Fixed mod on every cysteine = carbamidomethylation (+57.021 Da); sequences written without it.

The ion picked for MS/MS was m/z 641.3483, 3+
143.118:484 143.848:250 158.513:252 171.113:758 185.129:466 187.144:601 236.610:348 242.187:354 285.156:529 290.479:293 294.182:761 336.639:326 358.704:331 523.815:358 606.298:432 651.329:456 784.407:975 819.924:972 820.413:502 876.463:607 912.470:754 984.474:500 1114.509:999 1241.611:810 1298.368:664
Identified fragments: 294.18 [y2 +FK], 651.33 [y5 +IED], 984.47 [y8 +EGF], 1241.61 [y10 +KE], 784.41 [y13++ +NVL], 819.92 [y14++ +A], 876.46 [y15++ +I], 171.11 [b2 +VA], 143.12 [a2], 185.13 [AI internal], 242.19 [LK internal], 285.16 [ANV internal]
Best hit: VAIANVLKEEGFIEDFK
Confidence in the match: 90%
Also possible: nothing close
Modified residues: none | Molecular formula: C89H140N20O27 | Calculated monoisotopic mass: 1921.0197 Da | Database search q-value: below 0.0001 | From protein: Small ribosomal subunit protein uS8 (rpsH, P0A7X0) | Residues: 34-50 | Neutral mass: 1921.023 Da

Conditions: The sample derives from Salmonella enterica subsp. enterica serovar Typhimurium str. 14028S. Recorded for this sample: strain: 14028s (NCTC 12023); genotype: wild type; material: whole cell lysate; treatment: growth temperature 20 °C; medium: LB medium. Protease for the digest: trypsin. Instrument of acquisition: Q Exactive.